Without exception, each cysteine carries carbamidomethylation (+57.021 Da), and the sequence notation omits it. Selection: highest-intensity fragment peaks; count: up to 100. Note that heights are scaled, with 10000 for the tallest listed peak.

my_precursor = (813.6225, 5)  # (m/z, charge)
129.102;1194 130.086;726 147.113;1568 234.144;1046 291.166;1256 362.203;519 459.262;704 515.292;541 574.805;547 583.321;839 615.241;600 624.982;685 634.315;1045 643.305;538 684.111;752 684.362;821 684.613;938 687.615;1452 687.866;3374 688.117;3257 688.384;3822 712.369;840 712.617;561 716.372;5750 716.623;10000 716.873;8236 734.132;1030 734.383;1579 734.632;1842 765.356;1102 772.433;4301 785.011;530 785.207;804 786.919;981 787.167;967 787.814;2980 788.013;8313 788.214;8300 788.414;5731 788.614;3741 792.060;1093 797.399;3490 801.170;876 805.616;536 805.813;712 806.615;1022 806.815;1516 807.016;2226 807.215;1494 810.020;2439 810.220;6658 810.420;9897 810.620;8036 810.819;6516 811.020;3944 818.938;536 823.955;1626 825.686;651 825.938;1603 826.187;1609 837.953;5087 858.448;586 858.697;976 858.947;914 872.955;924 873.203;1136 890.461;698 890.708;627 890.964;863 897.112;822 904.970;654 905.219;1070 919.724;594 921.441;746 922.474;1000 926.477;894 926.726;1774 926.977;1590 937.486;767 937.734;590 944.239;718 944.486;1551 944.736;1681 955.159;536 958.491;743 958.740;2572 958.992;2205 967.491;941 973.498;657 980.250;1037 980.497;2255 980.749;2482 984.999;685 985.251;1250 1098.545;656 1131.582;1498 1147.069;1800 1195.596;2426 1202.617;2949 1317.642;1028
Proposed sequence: EHRAPRPHLAPLPAMPPPPERRQDDAPLGVMGAGSAGSK, probability 90%
Precursor mass error: +0.4 ppm
Intensity explained: 49%
Backbone bonds with an ion: 18 of 38
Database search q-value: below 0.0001
Organism: Trichoplusia ni
Observed mass: 4063.076 Da
Residues whose order the peaks leave open: H2-A10, P11-L12, P13-A14, P18-E20, R21-D24, P27-L28, G29-V30, G32-S35
Labelled peaks:
m/z 129.102: y1-H2O
m/z 130.086: y1-NH3
m/z 147.113: y1
m/z 234.144: y2
m/z 291.166: y3
m/z 362.203: y4
m/z 459.262: b12+++
m/z 515.292: b14+++
m/z 574.805: b10-NH3++
m/z 583.321: b10++
m/z 624.982: y19+++
m/z 634.315: y8
m/z 688.384: b12++
m/z 765.356: y9
m/z 772.433: b14++
m/z 787.814: y38^5
m/z 788.013: y38^5 iso1
m/z 788.214: y38^5 iso2
m/z 788.414: y38^5 iso3
m/z 797.399: y24+++
m/z 810.020: precursor-H2O^5
m/z 810.220: precursor-NH3^5
m/z 810.420: precursor-NH3^5 iso1
m/z 810.620: precursor-NH3^5 iso2
m/z 810.819: precursor-NH3^5 iso3
m/z 837.953: b15++
m/z 897.112: y27+++
m/z 921.441: y11
m/z 1098.545: y22++
m/z 1131.582: y13
m/z 1147.069: y23++
m/z 1195.596: y24++
m/z 1202.617: y14
m/z 1317.642: y15

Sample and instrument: Source species: Trichoplusia ni. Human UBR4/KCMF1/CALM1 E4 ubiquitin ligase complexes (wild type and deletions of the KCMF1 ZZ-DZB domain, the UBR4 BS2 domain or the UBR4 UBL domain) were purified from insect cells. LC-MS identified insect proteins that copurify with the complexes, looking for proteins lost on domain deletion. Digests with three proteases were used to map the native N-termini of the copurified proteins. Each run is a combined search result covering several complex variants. Proteins were subjected to digestion with trypsin. Recorded with HCD fragmentation (instrument: Orbitrap Exploris 480).